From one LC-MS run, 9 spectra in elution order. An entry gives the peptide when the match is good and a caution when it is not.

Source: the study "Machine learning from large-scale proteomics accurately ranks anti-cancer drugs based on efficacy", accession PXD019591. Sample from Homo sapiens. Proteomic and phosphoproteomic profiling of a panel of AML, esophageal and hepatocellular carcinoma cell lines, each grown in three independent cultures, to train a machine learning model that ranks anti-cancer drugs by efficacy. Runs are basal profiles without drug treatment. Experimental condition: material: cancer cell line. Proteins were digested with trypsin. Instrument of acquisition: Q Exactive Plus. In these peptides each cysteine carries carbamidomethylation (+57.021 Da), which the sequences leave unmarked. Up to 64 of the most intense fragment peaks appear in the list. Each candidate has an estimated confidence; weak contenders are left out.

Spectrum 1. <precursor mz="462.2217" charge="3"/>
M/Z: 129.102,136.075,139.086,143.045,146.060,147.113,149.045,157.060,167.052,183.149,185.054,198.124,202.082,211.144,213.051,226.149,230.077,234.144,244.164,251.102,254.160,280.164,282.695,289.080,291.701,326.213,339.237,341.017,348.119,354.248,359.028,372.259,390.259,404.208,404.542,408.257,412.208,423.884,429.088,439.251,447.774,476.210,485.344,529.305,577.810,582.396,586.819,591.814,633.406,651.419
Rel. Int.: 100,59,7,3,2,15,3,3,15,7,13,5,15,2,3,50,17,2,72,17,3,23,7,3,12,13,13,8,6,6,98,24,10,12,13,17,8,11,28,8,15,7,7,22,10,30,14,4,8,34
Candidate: NDYDKS[+79.9663]PIKPK
Assignment confidence: firm, 99%
Other candidates: none
Order not shown by the fragments: N1-D2, Y3-D4, K5-S6
Peak assignments: 129.102 y1-H2O | 136.075 Imm-Y | 147.113 y1 | 183.149 internal-PI-CO | 202.082 a2 | 211.144 internal-PI | 213.051 b2-NH3 | 230.077 b2 | 244.164 y2 | 291.701 y5^2 | 326.213 y6-H3PO4^2 | 339.237 internal-PIK | 354.248 y3-H2O | 372.259 y3 | 390.259 y7-H3PO4^2 | 439.251 y7^2 | 447.774 y8-H3PO4^2 | 485.344 y4 | 529.305 y9-H3PO4^2 | 582.396 y5 | 586.819 y10-H3PO4^2 | 651.419 y6-H3PO4

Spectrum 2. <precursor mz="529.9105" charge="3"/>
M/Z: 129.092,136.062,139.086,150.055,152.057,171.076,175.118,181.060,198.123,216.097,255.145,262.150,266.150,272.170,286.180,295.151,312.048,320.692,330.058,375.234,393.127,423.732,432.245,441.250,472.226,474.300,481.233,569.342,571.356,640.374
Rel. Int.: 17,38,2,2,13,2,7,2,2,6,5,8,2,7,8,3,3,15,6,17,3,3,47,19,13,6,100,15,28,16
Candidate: TNTM[+15.9949]NGSKS[+79.9663]PVISR
Assignment confidence: good, 95%
Other candidates: none
Order not shown by the fragments: T1-N2, T3-S9
Peak assignments: 175.118 y1 | 216.097 b2 | 262.150 y2 | 286.180 y5^2 | 320.692 y6-H3PO4^2 | 375.234 y3 | 474.300 y4 | 571.356 y5 | 640.374 y6-H3PO4

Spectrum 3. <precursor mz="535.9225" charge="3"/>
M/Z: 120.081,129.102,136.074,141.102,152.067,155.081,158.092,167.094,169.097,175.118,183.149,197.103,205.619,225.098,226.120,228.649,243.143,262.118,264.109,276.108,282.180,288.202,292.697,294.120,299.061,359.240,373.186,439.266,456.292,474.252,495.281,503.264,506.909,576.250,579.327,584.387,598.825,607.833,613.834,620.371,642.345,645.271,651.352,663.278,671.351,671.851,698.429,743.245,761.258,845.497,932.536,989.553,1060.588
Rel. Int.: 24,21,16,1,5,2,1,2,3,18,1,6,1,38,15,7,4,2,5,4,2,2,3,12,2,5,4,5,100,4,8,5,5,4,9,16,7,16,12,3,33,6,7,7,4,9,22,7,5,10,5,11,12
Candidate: SHS[+79.9663]GPAGSFNKPAIR
Assignment confidence: good, 95%
Other candidates: none
Order not shown by the fragments: none
Peak assignments: 120.081 Imm-F | 141.102 internal-PA-CO | 155.081 internal-GP | 158.092 y1-NH3 | 169.097 internal-PA | 175.118 y1 | 197.103 a2 | 225.098 b2 | 226.120 internal-GPA | 228.649 y4^2 | 243.143 internal-NK | 262.118 internal-FN | 282.180 internal-PAI | 288.202 y2 | 292.697 y5^2 | 294.120 b3-H3PO4 | 359.240 y3 | 439.266 y4-NH3 | 456.292 y4 | 495.281 y9^2 | 503.264 p-H3PO4^3 | 506.909 y14^3 | 576.250 b7-H3PO4 | 579.327 y11^2 | 584.387 y5 | 598.825 y12-H2O^2 | 607.833 y12^2 | 642.345 y13-H3PO4^2 | 663.278 b8-H3PO4 | 698.429 y6 | 743.245 b8-H2O | 761.258 b8 | 845.497 y7 | 932.536 y8 | 989.553 y9 | 1060.588 y10

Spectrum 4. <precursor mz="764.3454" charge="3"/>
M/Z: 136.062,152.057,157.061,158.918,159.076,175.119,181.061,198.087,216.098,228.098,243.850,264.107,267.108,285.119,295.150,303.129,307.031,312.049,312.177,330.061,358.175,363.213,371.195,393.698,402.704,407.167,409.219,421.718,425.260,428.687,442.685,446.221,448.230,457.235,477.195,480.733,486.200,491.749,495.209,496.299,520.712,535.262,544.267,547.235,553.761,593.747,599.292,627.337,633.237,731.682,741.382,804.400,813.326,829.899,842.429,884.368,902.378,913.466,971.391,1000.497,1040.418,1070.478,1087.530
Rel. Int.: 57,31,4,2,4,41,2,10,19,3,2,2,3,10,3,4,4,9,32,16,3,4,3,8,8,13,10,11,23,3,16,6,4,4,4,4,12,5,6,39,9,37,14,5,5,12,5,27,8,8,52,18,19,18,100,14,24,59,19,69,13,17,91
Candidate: LGTHGS[+79.9663]PTASSQSSATNMAIHR
Assignment confidence: good, 90%
Other candidates: LGT[+79.9663]HGSPTASSQSSATNMAIHR, speculative, 10%
Order not shown by the fragments: L1-H4, G5-S6, P7-A9, S11-Q12
Peak assignments (top candidate): 159.076 internal-GT | 175.119 y1 | 198.087 internal-SQ-H2O | 216.098 internal-SQ | 285.119 internal-SSQ-H2O | 295.150 y2-NH3 | 303.129 internal-SSQ | 312.177 y2 | 371.195 y6^2 | 402.704 b9-H3PO4^2 | 407.167 b8-H2O^2 | 409.219 b4 | 421.718 y7^2 | 425.260 y3 | 442.685 b9-H2O^2 | 446.221 b10-H3PO4^2 | 448.230 b5-H2O | 457.235 y8^2 | 486.200 b10-H2O^2 | 491.749 y9-H2O^2 | 495.209 b10^2 | 496.299 y4 | 535.262 b6-H3PO4 | 544.267 y10^2 | 553.761 b12-H3PO4^2 | 593.747 b12-H2O^2 | 599.292 y11-H2O^2 | 627.337 y5 | 633.237 b6 | 731.682 p-H3PO4^3 | 741.382 y6 | 804.400 b9-H3PO4 | 813.326 b8-H2O | 829.899 y16^2 | 842.429 y7 | 884.368 b9-H2O | 902.378 b9 | 913.466 y8 | 971.391 b10-H2O | 1000.497 y9 | 1087.530 y10

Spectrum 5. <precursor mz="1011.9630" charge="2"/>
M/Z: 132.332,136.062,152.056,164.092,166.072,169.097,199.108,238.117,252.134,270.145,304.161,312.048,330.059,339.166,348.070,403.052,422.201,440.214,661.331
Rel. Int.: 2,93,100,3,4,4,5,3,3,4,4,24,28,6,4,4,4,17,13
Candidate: TPASTPVSGTPQAS[+79.9663]PM[+15.9949]IER
Assignment confidence: speculative, 35%
Other candidates: TPASTPVSGT[+79.9663]PQASPM[+15.9949]IER, speculative, 10%; TPAS[+79.9663]TPVSGTPQASPM[+15.9949]IER, speculative, 5%
Peak assignments (top candidate): 199.108 b2 | 252.134 b3-H2O | 270.145 b3 | 304.161 y2 | 339.166 b4-H2O | 440.214 b5-H2O | 661.331 y5

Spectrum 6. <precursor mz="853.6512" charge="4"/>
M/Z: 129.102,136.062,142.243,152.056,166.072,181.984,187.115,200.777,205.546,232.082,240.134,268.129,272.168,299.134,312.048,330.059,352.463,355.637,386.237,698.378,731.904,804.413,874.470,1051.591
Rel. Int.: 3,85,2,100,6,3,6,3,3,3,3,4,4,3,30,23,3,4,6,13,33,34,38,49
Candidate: ATS[+79.9663]PLCTSTASM[+15.9949]VSSSPSTPSNIPQKPSQPAAK
Assignment confidence: speculative, 20%
Other candidates: ATSPLCTSTASM[+15.9949]VSSS[+79.9663]PSTPSNIPQKPSQPAAK, speculative, 15%; ATSPLCTSTASM[+15.9949]VS[+79.9663]SSPSTPSNIPQKPSQPAAK, speculative, 5%
Peak assignments (top candidate): 129.102 y1-H2O | 240.134 internal-PAA | 299.134 internal-PSN | 386.237 y4 | 698.378 y7 | 731.904 y14^2 | 874.470 y17^2 | 1051.591 y10

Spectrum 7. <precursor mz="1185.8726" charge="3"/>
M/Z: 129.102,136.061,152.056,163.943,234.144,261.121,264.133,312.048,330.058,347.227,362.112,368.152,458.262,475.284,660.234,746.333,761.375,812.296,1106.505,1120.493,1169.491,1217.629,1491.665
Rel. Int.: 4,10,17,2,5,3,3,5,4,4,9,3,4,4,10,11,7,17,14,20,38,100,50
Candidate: KPYVSLAQQMAPPS[+79.9663]PSNSTPNSSSGSNGNDQLSK
Assignment confidence: tentative, 45%
Other candidates: KPYVSLAQQMAPPSPS[+79.9663]NSTPNSSSGSNGNDQLSK, speculative, 10%
Peak assignments (top candidate): 129.102 y1-H2O | 234.144 y2 | 261.121 internal-PY | 347.227 y3 | 362.112 internal-PPS[+79.9663] | 458.262 y4-NH3 | 475.284 y4 | 660.234 internal-PPS[+79.9663]PSN | 746.333 y15^2 | 761.375 y7 | 1106.505 y11 | 1217.629 b11 | 1491.665 y15

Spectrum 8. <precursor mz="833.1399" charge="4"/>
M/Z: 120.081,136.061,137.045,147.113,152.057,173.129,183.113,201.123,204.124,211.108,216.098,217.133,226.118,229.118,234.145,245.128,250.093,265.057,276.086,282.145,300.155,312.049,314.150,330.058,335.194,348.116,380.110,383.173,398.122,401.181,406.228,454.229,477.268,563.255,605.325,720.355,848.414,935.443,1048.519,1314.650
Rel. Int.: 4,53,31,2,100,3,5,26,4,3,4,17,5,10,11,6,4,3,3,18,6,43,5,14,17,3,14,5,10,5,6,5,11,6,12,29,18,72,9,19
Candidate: EVAATEEDVTRLPS[+79.9663]PTSPFSSLSQDQAATSK
Assignment confidence: tentative, 40%
Other candidates: EVAATEEDVTRLPSPTS[+79.9663]PFSSLSQDQAATSK, speculative, 35%; EVAATEEDVTRLPSPTSPFS[+79.9663]SLSQDQAATSK, speculative, 5%; EVAATEEDVTRLPSPT[+79.9663]SPFSSLSQDQAATSK, speculative, 5%
Peak assignments (top candidate): 120.081 Imm-F | 147.113 y1 | 201.123 a2 | 211.108 b2-H2O | 216.098 internal-SQ | 217.133 internal-PF-CO | 229.118 b2 | 234.145 y2 | 245.128 internal-PF | 265.057 internal-PS[+79.9663] | 282.145 b3-H2O | 300.155 b3 | 335.194 y3 | 406.228 y4 | 454.229 b5-H2O | 477.268 y5 | 605.325 y6 | 720.355 y7 | 848.414 y8 | 935.443 y9 | 1048.519 y10 | 1314.650 b12

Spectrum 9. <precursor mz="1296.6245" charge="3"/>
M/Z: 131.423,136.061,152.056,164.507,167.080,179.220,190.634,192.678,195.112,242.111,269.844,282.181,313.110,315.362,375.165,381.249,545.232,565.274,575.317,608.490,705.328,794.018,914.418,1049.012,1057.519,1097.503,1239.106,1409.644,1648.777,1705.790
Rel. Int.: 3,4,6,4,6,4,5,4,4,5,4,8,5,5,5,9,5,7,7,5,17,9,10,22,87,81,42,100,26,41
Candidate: ENSGSS[+79.9663]SIGIPIAVPTPSPPTIGPAAPGSAPGSQYGTMTR
Assignment confidence: speculative, 15%
Other candidates: ENSGSSS[+79.9663]IGIPIAVPTPSPPTIGPAAPGSAPGSQYGTMTR, speculative, 15%; ENSGS[+79.9663]SSIGIPIAVPTPSPPTIGPAAPGSAPGSQYGTMTR, speculative, 10%; ENS[+79.9663]GSSSIGIPIAVPTPSPPTIGPAAPGSAPGSQYGTMTR, speculative, 10%
Peak assignments (top candidate): 195.112 internal-PP | 242.111 internal-PGS | 282.181 internal-PIA | 313.110 b3-H2O | 381.249 internal-IGIP | 565.274 y5 | 705.328 y14^2 | 914.418 b10-H3PO4 | 1049.012 y22-NH3^2 | 1057.519 y22^2 | 1097.503 y10 | 1409.644 y14 | 1648.777 y17 | 1705.790 y18